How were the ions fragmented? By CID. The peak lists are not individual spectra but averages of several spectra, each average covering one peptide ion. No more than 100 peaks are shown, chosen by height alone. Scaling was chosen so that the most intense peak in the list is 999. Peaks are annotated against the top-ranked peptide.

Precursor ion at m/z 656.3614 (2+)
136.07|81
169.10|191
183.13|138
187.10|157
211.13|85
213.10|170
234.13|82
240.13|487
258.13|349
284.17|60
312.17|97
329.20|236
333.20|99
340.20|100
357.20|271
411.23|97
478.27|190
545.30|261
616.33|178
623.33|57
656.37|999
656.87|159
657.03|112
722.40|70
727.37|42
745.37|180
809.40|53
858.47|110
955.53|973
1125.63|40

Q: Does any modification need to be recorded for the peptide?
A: No, there is none to report.

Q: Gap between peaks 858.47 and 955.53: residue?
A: It works out to 97.06, which fits proline (P) (residue mass 97.05).

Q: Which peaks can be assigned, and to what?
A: 169.10 b2-H2O | 240.13 b3-H2O | 411.23 internal PIEA | 478.27 y9(2+) | 545.30 y5 | 616.33 y6 | 656.37 precursor(2+) | 656.87 precursor(2+) isotope | 727.37 y7-H2O | 745.37 y7 | 858.47 y8 | 955.53 y9 | 1125.63 y11

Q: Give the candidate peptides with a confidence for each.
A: VSAVPIEAPDVSK
Probability: 0.99
Lower-ranked matches: none in contention

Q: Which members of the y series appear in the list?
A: y5, y6, y7, y8, y9 and y11.